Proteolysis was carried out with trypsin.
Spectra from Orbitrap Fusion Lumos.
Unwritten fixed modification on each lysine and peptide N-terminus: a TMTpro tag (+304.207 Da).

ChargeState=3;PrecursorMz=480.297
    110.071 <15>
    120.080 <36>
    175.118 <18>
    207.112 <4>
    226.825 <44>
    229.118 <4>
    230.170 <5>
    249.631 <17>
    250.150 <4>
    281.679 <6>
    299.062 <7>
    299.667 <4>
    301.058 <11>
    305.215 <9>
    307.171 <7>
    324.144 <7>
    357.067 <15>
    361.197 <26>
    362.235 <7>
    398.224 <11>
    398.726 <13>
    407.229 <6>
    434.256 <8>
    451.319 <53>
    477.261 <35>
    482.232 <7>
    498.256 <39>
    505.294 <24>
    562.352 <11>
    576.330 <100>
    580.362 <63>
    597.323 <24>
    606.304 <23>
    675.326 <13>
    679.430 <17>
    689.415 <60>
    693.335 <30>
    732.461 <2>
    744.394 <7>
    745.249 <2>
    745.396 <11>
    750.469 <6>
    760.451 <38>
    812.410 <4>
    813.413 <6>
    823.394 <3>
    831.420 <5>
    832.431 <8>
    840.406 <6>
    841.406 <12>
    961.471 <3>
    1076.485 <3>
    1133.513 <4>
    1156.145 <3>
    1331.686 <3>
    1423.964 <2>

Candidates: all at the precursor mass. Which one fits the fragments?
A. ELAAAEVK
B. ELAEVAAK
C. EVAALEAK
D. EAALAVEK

D, sequence EAALAVEK.

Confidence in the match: 99%
Ions assigned: [(229.12, "int(VE)"), (281.68, "y2-H2O^2+"), (305.22, "intact tag"), (434.26, "b1"), (451.32, "y1"), (505.29, "b2"), (562.35, "y2-H2O"), (576.33, "b3"), (580.36, "y2"), (679.43, "y3"), (689.42, "b4"), (732.46, "y4-H2O"), (750.47, "y4"), (760.45, "b5")]
Probable second peptide in the scan: GDESFVHWR, charge 3, m/z 479.58; its peaks: y1 175.12, y2 361.20, b2 477.26, y3 498.26, y4 597.32, b3 606.30, b4 693.34, y5 744.39, y6 831.42, b5 840.41